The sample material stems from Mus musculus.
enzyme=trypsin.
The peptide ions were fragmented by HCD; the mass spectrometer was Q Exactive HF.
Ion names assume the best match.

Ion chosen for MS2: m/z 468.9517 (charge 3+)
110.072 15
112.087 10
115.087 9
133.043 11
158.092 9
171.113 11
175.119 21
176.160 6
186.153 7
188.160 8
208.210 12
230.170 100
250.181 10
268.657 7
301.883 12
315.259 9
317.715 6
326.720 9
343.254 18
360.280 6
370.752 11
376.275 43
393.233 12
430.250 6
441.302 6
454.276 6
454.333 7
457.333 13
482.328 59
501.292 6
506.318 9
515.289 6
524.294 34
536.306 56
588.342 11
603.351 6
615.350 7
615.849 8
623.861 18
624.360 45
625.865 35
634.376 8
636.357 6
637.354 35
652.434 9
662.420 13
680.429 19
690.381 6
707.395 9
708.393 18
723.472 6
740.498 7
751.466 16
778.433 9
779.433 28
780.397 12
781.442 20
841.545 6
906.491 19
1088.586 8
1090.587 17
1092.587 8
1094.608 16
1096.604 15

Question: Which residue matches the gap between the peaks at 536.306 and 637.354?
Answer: The spacing of 101.048 matches threonine (T), whose residue mass is 101.048.

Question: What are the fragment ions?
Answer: {"376.28": "y1 +K[TMT6plex]", "536.31": "y2 +C[Carbamidomethyl]", "268.66": "y2^2", "637.35": "y3 +T", "708.39": "y4 +A", "906.49": "y6 +PT", "343.25": "b1 +[TMT6plex]-L", "250.18": "b2^2 +R", "515.29": "b7^2", "690.38": "y4-H2O", "482.33": "b2-NH3", "680.43": "b4-NH3", "751.47": "b5-NH3", "315.26": "a1", "112.09": "immonium R-NH3", "133.04": "immonium C(cam)", "230.17": "whole tag"}

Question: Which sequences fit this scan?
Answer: [TMT6plex]-LRPTATC[Carbamidomethyl]K[TMT6plex]
Certainty: 0.99

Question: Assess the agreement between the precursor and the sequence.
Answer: Theoretical m/z = 468.9514, thus error = +0.6 ppm.

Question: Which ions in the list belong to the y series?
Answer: y1, y2, y3, y4 and y6.